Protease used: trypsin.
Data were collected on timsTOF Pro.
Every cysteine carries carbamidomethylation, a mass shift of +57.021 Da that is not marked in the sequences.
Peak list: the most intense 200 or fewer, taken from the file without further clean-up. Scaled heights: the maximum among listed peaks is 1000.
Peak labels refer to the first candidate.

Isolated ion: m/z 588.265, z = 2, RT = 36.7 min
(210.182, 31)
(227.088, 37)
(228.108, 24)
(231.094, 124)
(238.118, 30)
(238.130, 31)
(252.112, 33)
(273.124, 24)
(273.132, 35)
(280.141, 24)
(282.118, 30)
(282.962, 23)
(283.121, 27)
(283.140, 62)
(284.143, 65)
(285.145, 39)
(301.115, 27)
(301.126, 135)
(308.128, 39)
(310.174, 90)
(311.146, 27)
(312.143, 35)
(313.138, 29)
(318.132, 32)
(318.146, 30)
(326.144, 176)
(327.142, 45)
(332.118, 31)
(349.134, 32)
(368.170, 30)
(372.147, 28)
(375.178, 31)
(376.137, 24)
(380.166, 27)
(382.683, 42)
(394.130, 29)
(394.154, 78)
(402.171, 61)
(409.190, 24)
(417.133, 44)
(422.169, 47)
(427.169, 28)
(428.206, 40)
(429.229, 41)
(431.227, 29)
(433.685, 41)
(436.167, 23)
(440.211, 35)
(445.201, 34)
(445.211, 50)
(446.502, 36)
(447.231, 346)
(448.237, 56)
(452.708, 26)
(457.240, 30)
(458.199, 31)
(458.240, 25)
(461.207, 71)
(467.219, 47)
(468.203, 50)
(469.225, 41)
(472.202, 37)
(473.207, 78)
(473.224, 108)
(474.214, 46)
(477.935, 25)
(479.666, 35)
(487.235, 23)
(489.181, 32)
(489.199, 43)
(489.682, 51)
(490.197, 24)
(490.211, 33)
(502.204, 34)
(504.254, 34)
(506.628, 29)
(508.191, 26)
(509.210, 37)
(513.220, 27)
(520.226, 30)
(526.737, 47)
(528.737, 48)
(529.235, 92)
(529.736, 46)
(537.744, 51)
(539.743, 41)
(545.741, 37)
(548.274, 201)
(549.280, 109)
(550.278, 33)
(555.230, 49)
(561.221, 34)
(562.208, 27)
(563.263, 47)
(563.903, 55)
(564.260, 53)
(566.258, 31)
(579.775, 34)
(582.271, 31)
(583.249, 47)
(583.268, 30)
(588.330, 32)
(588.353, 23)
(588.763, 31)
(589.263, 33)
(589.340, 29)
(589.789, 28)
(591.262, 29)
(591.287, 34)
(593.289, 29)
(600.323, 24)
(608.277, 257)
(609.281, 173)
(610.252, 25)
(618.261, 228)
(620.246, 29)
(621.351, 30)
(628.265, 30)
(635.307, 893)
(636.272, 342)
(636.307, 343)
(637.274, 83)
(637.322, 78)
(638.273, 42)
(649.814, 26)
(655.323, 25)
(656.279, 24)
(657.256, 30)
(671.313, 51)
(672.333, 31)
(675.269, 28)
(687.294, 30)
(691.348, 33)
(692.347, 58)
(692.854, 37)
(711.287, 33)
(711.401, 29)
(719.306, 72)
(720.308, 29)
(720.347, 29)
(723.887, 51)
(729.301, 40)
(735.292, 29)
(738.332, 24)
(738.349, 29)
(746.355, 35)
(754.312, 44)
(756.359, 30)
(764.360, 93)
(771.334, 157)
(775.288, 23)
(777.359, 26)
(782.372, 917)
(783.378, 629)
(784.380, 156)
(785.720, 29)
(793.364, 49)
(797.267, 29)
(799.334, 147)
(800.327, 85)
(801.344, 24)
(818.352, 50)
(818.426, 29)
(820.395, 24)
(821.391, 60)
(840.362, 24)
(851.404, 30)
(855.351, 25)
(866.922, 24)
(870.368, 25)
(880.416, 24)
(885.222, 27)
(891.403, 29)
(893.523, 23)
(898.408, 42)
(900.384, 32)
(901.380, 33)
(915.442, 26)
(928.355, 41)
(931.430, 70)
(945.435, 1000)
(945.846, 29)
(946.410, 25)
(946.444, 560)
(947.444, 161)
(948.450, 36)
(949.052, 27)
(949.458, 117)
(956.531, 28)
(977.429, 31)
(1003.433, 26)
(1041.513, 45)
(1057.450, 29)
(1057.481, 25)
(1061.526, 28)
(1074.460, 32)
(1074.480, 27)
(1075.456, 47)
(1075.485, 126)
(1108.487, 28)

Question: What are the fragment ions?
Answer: 310.174 = y2 +YK, 447.231 = y3 +H, 548.274 = y4 +T, 635.307 = y5 +S, 782.372 = y6 +F, 945.435 = y7 +Y, 473.224 = y7++, 1074.480 = y8 +E, 537.744 = y8++, 231.094 = b2 +TE, 394.154 = b3 +Y, 628.265 = b5 +FS, 729.301 = b6 +T, 433.685 = b7++ +H, 764.360 = y6-H2O, 382.683 = y6-H2O++, 1057.450 = y8-NH3, 528.737 = y8-H2O++, 529.235 = y8-NH3++, 610.252 = b5-H2O, 711.287 = b6-H2O, 273.132 = internal HY-CO, 301.126 = internal HY, 326.144 = internal STH, 402.171 = internal THY, 473.207 = internal FSTH, 448.237 = y3 M+1, 474.214 = internal FSTH M+1, 529.736 = y8-NH3++ M+1, 549.280 = y4 M+1, 550.278 = y4 M+2, 636.307 = y5 M+1, 783.378 = y6 M+1, 784.380 = y6 M+2, 946.444 = y7 M+1, 947.444 = y7 M+2, 948.450 = y7 M+3

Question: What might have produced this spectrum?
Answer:
1) TEYFSTHYK (confident)

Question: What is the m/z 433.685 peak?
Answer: The ion b7++ accounts for m/z 433.685: the first 7 residues (TEYFSTH), charge 2+.

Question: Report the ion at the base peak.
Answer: That's y7 at m/z 945.435, in other words the last 7 residues (YFSTHYK), charge 1+.